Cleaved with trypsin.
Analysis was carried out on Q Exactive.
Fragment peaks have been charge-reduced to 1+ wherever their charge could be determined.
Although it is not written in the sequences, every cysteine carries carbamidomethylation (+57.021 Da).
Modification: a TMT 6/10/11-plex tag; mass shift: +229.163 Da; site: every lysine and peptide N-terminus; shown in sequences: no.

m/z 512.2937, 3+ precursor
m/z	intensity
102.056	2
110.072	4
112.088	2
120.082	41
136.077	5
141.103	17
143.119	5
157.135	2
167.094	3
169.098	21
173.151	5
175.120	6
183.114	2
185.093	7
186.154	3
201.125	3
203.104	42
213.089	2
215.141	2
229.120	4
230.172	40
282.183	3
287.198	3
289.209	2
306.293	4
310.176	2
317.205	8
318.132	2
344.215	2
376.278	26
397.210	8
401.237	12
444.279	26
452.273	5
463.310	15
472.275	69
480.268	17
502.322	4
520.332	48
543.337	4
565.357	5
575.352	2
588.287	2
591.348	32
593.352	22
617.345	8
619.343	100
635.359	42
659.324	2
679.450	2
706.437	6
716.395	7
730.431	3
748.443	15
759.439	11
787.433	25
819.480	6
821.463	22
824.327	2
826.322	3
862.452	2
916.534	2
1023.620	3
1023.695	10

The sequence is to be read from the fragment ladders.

Precursor: m/z 512.2937; charge: 3+; neutral mass: 1533.859 Da.

y ions read from the C-terminal end; the starting point is water plus a proton (19.018):
y1 376.278: +357.260 = K(+229.16)
y2 463.310: +87.032 = S
y3 520.332: +57.022 = G
y4 635.359: +115.027 = D
y5 748.443: +113.084 = L/I
y6 819.480: +71.037 = A
y7 916.534: +97.054 = P
Remainder from the last y ion to MH+: 618.33 = residues not identified by this step

b series, read from the N-terminus, starting from a proton (1.007):
b(n) 344.215: +343.208 = perhaps N, or G + G, after taking off the terminal +229.16
b(n) 401.237: +57.022 = G
b(n) 472.275: +71.038 = A
b(n) 619.343: +147.068 = F
b(n) 716.395: +97.052 = P
b(n) 787.433: +71.038 = A

Result: {343.208}GAFPALDGSK, incomplete where a mass is shown. Any L could be I.

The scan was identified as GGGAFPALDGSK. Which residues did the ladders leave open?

[+229.1629]-GG accounts for the 343.208 gap (calc. 343.206).
The peptide's calculated mass is 1533.856 Da.

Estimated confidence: firm
Peaks accounted for:
619.343  b5
472.275  b4
520.332  y3
635.359  y4
120.082  imm F
230.172  tag ion
591.348  a5
376.278  y1
444.279  a4
787.433  b7
169.098  int PA
141.103  int PA-CO
463.310  y2
748.443  y5
401.237  b3
759.439  a7
617.345  y4-H2O
397.210  int PALD
716.395  b6
819.480  y6
502.322  y3-H2O
229.120  int LD
201.125  int LD-CO
282.183  int PAL
730.431  y5-H2O
344.215  b2
916.534  y7